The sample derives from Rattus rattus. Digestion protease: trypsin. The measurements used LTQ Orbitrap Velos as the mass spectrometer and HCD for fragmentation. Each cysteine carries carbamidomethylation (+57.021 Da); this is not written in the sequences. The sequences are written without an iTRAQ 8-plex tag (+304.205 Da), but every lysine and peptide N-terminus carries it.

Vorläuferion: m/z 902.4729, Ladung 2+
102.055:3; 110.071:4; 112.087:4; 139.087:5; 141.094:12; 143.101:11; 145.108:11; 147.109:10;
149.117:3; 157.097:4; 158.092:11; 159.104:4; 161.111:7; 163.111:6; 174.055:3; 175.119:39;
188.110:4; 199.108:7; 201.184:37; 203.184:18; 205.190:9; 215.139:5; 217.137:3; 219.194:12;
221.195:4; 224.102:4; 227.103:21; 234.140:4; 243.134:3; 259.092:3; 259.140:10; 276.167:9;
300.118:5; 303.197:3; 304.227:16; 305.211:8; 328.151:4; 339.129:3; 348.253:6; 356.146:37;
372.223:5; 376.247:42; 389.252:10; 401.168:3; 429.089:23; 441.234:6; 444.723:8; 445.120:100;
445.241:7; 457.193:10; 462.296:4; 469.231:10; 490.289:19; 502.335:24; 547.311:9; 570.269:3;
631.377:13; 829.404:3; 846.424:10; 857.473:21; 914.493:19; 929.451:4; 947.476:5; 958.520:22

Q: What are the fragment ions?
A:
y1+ +R: 175.12
y2+ +T: 276.17
y3+ +L: 389.25
y4+ +I: 502.34
y5+ +E: 631.38
y7+ +PE: 857.47
y8+ +T: 958.52
b1+ +A: 376.25
b2+ +N: 490.29
b3+ +G: 547.31
b6+ +PSD: 846.42
b7+ +T: 947.48
y1-NH3+: 158.09
y2-NH3+: 259.14
y3-NH3+: 372.22
b6-NH3+: 829.40
a1+: 348.25
a2+: 462.30
int(PSD): 300.12
int(TPE): 328.15
int(PEE): 356.15
int(PSDT): 401.17
int(TPEE): 457.19
int(PEEI): 469.23
immonium E: 102.06
immonium R-NH3: 112.09
cleaved tag: 305.21

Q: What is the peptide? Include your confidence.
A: ANGPSDTPEEILTR (confidence 99%)

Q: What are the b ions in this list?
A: b1, b2, b3, b6 and b7.

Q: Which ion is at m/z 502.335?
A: That's y4+ at m/z 502.335, in other words the last 4 residues (ILTR), charge 1+.

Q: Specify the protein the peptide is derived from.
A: Ribosomal protein S6 kinase alpha-1 (Rps6ka1, Q63531, Rattus norvegicus), residues 615 to 628.

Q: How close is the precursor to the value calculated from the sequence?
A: That is an error of -0.3 ppm, since the calculated m/z is 902.4731.